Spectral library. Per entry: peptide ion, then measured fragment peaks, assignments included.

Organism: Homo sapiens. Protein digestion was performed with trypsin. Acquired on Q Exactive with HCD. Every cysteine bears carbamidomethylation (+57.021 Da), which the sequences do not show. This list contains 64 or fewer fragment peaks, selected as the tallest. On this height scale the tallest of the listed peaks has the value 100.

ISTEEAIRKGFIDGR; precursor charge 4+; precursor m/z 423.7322
120.081: 52 [Imm-F]
136.076: 4
143.082: 17
143.118: 30
157.133: 5
161.091: 22 [int. ST-CO]
167.020: 6
169.134: 7
171.076: 20 [int. ST-H2O]
173.128: 20 [a2]
175.119: 21 [y1]
185.091: 5
189.087: 22 [int. ST]
201.122: 5 [b2]
203.102: 22 [int. TE-CO]
210.026: 29
213.087: 5 [int. TE-H2O]
230.129: 4
231.097: 14 [int. TE]
232.140: 100 [y2]
242.150: 6
248.139: 4
300.119: 7
304.163: 7 [y5²⁺]
347.168: 12 [y3]
458.250: 15
460.252: 6 [y4]
481.783: 7
482.036: 13
491.931: 5
493.258: 3
497.935: 12 [y13³⁺]
501.788: 5
502.041: 15
506.046: 42
506.297: 34
509.256: 4
520.943: 6
526.947: 17 [y14³⁺]
531.317: 13 [y9²⁺]
542.814: 16
543.064: 14
566.319: 6
566.563: 6
566.832: 33 [y10²⁺]
570.573: 25
570.820: 23
574.827: 5
575.077: 11
603.345: 12
622.348: 14 [y11-H2O²⁺]
631.353: 85 [y11²⁺]
636.360: 5
664.336: 12 [y6]
668.716: 14
674.395: 4
674.726: 5
686.871: 14 [y12-H2O²⁺]
687.368: 15 [y12-NH3²⁺]
695.873: 89 [y12²⁺]
717.398: 4
792.437: 4 [y7]
1030.568: 13
1159.605: 15
Certainty: very high, 99%

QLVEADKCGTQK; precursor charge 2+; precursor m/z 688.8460
97.171: 36
101.071: 9 [a1]
108.532: 7
129.103: 9 [y1-H2O]
130.086: 11 [y1-NH3]
139.458: 7
163.647: 7
183.813: 7
196.144: 11
197.128: 32
201.124: 10 [int. VE-CO]
214.155: 80 [a2]
224.140: 31 [b2-H2O]
229.119: 10 [int. VE]
242.151: 52 [b2]
258.144: 7 [y2-NH3]
296.197: 9
297.976: 9
323.209: 9 [b3-H2O]
324.190: 11 [b3-NH3]
341.218: 17 [b3]
373.050: 7
419.199: 10
433.239: 12 [y4]
454.223: 11 [y8²⁺]
593.264: 10 [y5]
679.838: 45 [precursor-H2O²⁺]
680.339: 100 [precursor-NH3²⁺]
721.364: 31 [y6]
836.393: 16 [y7]
839.187: 9
907.427: 36 [y8]
960.278: 8
1036.474: 51 [y9]
1135.542: 66 [y10]
Certainty: very high, 99%

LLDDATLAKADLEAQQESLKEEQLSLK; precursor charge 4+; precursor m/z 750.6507
227.175: 31 [b2]
231.061: 7 [int. DD]
260.196: 9 [y2]
275.102: 10
302.097: 12 [int. DDA]
342.202: 8 [b3]
344.146: 6 [int. LDD]
347.228: 17 [y3]
362.134: 7
380.144: 16
385.134: 17
392.170: 17
403.145: 14 [int. DDAT]
498.219: 19
516.230: 7
518.187: 17
522.165: 6
569.254: 7
587.264: 8
588.360: 6
609.195: 7
628.330: 10
629.321: 7
689.338: 100
716.386: 8 [y12²⁺]
717.410: 9 [y6]
729.722: 6 [y19³⁺]
771.907: 7 [y13-NH3²⁺]
786.396: 8
791.095: 7 [y21³⁺]
802.422: 17
815.935: 17 [y14²⁺]
824.777: 9 [y22³⁺]
825.110: 15 [y22³⁺+i]
828.440: 8 [y7-H2O]
846.455: 20 [y7]
848.456: 18 [y23³⁺]
880.456: 10 [y15²⁺]
886.799: 12 [y24³⁺]
887.133: 24 [y24³⁺+i]
901.424: 8
919.140: 10
919.470: 19
925.144: 77 [y25³⁺]
936.996: 11 [y16²⁺]
962.454: 24
962.841: 25 [y26³⁺]
964.476: 6
974.551: 21 [y8]
994.512: 16 [y17²⁺]
1014.508: 7
1030.031: 35 [y18²⁺]
1085.560: 6 [y19-NH3²⁺]
1087.637: 7 [y9]
1094.075: 24 [y19²⁺]
1122.480: 12
1129.595: 25 [y20²⁺]
1143.556: 7
1174.665: 19 [y10]
1186.140: 8 [y21²⁺]
1209.518: 6
1214.595: 9
1303.708: 14 [y11]
1431.769: 9 [y12]
Certainty: very high, 99%